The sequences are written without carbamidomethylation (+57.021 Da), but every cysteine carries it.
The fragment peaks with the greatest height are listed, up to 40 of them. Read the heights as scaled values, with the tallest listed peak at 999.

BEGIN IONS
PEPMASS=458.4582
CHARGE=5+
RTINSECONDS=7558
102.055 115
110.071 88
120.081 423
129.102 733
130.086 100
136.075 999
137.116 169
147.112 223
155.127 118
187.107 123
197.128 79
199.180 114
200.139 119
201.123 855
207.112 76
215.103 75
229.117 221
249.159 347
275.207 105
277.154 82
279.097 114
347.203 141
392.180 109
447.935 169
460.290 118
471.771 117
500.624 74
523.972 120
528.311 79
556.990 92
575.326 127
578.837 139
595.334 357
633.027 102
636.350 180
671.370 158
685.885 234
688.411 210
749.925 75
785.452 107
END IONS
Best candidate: LYDIDVAKVN[Deamidated]TLIRPDGEKK
Certainty: 0.99
Molecular formula: C102H170N26O33
Monoisotopic mass: 2287.2424 Da
Precursor mass error: +5.3 ppm
Bonds covered: 13 of 19
Source protein: Large ribosomal subunit protein uL23 (RPL23A, P62750)
Taxon: Homo sapiens
Residues whose order the peaks leave open: L1-Y2, I13-E18
Identified fragments:
136.075: Y immonium
201.123: int(DI-CO)
129.102: y_1-H2O
595.334: y_16 3+
249.159: a_2
685.885: y_12 2+
147.112: y_1
229.117: int(DI)
636.350: y_11 2+
671.370: y_18 3+
578.837: y_10 2+
187.107: int(DV-CO)
523.972: y_14 3+
200.139: int(AK)
471.771: y_8 2+
102.055: E immonium
279.097: int(YD)
392.180: b_3
785.452: y_14 2+
275.207: y_2
633.027: y_17 3+
130.086: y_1-NH3
556.990: y_15 3+
277.154: b_2
528.311: y_9 2+
749.925: y_13 2+
215.103: int(DV)

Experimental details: Material from Homo sapiens was analysed. Recorded for this sample: material: prostate tissue (FFPE radical prostatectomy); extract: whole cell protein extract, SAX fractionated; method: Super-SILAC spike-in reference, Q Exactive. Enzymatic digestion was performed using trypsin. MS/MS fragmentation: HCD.